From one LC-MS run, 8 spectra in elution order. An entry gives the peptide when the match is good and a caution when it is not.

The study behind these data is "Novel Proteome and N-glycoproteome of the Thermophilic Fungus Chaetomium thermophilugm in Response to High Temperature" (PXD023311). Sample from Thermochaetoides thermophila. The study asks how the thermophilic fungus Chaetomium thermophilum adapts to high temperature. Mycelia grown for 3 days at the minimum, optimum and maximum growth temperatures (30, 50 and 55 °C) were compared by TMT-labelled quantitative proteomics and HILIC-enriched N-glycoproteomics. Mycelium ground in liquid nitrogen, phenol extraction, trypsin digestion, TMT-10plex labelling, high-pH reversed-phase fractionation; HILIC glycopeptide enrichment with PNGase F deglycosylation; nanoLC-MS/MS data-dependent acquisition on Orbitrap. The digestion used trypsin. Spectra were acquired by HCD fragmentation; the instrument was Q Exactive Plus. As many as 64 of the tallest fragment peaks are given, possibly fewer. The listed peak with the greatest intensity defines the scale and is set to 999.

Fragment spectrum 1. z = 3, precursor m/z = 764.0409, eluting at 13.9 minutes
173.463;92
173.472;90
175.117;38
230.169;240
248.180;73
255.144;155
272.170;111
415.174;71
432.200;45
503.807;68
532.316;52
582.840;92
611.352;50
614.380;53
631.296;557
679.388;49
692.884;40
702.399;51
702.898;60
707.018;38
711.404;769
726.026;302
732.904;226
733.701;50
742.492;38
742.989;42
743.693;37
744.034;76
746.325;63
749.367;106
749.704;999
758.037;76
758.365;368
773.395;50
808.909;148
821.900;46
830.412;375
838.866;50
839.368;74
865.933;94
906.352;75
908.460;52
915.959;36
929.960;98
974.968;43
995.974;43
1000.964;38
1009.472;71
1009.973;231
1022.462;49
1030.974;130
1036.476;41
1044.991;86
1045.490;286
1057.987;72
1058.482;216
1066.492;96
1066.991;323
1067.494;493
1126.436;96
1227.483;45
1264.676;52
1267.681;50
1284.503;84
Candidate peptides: no confident match

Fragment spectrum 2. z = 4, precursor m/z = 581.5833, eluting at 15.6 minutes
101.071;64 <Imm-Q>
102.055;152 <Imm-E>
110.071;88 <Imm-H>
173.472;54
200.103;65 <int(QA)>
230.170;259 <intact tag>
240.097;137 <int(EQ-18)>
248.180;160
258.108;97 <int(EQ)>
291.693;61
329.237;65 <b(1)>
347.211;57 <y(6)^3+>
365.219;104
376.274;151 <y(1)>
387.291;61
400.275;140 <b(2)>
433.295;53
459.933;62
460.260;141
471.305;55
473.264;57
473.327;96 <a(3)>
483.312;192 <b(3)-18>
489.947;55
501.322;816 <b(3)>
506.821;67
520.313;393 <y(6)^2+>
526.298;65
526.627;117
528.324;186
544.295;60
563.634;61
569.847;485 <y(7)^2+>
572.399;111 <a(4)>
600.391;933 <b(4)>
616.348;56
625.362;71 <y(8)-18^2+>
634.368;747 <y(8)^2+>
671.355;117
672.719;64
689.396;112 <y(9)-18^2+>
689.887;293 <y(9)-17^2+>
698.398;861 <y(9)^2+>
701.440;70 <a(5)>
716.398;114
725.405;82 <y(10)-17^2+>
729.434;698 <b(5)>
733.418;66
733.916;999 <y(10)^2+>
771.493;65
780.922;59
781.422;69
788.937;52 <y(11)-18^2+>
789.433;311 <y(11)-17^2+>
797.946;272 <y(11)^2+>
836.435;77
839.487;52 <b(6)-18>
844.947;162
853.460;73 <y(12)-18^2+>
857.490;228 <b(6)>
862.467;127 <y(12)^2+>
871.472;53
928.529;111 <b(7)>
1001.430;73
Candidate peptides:
#1 [+229.1629]-VATVEQAQEVH[+57.0215]EAIRK[+229.1629]	60%
#2 [+229.1629]-VATVEQAQEVHE[+57.0215]AIRK[+229.1629]	15%

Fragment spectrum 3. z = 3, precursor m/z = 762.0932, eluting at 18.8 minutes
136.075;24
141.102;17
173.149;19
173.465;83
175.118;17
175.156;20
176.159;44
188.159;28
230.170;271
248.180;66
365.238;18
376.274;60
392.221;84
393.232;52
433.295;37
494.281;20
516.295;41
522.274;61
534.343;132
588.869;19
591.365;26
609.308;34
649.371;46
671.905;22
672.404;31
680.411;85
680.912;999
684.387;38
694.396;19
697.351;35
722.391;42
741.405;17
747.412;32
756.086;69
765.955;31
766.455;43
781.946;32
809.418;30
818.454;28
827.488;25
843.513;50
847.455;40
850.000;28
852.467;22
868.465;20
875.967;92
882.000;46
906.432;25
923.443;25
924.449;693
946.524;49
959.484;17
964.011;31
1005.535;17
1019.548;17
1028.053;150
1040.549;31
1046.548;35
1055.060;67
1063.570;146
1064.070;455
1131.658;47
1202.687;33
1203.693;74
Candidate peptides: unassigned

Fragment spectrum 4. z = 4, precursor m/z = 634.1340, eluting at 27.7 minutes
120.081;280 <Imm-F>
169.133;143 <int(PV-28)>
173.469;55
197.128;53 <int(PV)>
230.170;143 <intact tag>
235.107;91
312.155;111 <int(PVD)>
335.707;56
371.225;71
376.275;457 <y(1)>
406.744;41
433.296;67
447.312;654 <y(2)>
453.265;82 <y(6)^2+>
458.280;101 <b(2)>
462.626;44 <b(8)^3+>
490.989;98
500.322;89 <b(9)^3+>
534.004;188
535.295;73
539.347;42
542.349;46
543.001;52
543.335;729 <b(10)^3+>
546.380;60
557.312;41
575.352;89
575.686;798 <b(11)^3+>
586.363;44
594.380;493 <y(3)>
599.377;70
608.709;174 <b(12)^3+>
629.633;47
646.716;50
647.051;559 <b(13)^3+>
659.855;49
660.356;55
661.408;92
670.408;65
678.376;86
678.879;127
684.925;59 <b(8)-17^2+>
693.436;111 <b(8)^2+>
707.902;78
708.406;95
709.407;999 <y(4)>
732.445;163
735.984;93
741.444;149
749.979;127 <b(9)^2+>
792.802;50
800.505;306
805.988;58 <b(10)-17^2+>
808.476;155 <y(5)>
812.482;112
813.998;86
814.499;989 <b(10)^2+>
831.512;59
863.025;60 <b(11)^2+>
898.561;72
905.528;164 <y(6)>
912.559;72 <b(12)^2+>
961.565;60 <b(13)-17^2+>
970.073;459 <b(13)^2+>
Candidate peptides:
#1 [+229.1629]-LDK[+229.1629]RPGLFLEPVDFAK[+229.1629] isolated at M+1	99%
Mods: a TMT 6/10/11-plex tag on the N-terminus, a TMT 6/10/11-plex tag on K3 and a TMT 6/10/11-plex tag on K16
Theoretical neutral mass: 2531.5084 Da
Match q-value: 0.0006

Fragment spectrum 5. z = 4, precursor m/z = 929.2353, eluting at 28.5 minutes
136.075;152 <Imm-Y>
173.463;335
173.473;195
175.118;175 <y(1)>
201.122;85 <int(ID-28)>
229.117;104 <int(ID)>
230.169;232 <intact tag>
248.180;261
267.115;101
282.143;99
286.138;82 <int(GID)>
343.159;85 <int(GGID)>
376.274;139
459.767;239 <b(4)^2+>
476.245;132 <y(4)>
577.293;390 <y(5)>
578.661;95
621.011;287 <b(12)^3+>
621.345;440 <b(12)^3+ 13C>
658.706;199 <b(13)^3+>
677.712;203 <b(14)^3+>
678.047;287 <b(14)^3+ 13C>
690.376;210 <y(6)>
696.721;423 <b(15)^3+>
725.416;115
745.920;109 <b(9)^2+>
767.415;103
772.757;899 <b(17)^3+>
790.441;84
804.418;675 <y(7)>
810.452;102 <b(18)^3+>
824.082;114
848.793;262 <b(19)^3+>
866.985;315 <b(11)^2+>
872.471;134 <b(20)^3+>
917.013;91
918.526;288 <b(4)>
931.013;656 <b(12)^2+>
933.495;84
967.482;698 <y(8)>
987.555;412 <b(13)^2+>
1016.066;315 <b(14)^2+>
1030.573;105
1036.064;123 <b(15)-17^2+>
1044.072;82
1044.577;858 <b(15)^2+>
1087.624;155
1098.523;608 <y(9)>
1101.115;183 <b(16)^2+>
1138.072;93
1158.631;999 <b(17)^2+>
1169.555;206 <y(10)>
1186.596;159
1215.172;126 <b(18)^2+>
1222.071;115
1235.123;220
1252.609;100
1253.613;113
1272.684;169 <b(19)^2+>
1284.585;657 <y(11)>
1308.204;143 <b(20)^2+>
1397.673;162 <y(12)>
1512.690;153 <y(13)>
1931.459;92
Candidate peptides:
#1 [+229.1629]-TDK[+229.1629]DGRPVYIEQLGGIDLN[+0.9840]AMYNITTAER isolated at M+1	90%
Mods: a TMT 6/10/11-plex tag on the N-terminus, a TMT 6/10/11-plex tag on K3 and deamidation on N19
Theoretical neutral mass: 3711.9184 Da

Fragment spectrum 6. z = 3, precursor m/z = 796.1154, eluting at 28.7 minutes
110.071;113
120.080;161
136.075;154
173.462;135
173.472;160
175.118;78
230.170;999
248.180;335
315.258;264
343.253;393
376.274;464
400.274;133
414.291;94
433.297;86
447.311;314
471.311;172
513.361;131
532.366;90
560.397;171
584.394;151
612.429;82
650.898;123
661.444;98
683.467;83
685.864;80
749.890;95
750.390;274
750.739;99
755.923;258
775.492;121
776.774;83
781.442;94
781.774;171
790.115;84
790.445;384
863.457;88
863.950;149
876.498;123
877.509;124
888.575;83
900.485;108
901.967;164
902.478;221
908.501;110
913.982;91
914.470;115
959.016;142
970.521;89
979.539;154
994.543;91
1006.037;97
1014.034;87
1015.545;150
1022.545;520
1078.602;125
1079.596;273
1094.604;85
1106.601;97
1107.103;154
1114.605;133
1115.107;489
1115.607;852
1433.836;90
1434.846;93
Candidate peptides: no confident match

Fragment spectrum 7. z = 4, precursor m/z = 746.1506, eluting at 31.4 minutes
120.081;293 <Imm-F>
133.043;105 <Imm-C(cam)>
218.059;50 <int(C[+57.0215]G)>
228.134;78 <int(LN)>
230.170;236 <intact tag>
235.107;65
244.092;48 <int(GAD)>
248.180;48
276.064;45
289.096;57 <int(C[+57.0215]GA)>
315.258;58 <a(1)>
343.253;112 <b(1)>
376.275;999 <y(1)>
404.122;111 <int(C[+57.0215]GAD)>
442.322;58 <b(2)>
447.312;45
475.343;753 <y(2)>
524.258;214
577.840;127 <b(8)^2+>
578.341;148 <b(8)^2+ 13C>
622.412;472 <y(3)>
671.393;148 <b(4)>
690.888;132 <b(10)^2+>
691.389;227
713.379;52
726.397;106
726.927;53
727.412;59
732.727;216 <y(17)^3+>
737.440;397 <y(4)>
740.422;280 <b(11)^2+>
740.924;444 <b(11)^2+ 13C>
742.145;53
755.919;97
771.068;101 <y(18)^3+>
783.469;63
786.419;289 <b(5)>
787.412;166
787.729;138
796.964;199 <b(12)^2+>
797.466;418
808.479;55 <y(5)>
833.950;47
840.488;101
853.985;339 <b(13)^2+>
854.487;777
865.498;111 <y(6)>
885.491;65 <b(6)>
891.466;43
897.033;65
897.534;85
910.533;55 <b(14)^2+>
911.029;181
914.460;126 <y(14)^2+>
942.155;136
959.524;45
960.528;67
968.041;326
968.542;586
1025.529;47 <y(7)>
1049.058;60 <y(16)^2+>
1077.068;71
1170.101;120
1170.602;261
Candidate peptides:
#1 [+229.1629]-IVNDDVLRPEVLNLDC[+57.0215]GADFVK[+229.1629] and a sodium ion in place of a proton (+21.982 Da), position not fixed by the fragments	90%

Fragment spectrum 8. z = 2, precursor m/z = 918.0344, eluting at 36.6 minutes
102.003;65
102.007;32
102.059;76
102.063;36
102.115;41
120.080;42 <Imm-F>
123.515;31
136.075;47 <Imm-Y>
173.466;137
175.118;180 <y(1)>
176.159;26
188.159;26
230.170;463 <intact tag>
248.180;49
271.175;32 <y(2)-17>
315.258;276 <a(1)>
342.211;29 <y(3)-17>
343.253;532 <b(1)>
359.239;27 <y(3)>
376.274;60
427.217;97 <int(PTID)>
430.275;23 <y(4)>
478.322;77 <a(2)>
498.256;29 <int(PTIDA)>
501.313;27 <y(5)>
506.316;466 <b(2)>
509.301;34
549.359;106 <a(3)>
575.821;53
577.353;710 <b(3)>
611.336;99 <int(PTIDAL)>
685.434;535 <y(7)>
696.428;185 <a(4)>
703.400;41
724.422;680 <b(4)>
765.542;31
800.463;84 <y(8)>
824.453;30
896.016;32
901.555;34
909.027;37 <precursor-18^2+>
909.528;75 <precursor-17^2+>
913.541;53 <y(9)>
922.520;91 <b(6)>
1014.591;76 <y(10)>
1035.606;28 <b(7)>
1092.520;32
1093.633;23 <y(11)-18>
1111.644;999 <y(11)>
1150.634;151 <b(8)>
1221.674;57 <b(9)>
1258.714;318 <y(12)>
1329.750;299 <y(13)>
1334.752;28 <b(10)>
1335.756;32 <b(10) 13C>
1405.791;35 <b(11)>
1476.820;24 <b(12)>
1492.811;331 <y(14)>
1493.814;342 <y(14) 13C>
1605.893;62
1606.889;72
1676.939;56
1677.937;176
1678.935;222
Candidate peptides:
#1 [+229.1629]-LYAFPTIDALAAALR	99%
Mods: a TMT 6/10/11-plex tag on the N-terminus
Theoretical neutral mass: 1834.0556 Da
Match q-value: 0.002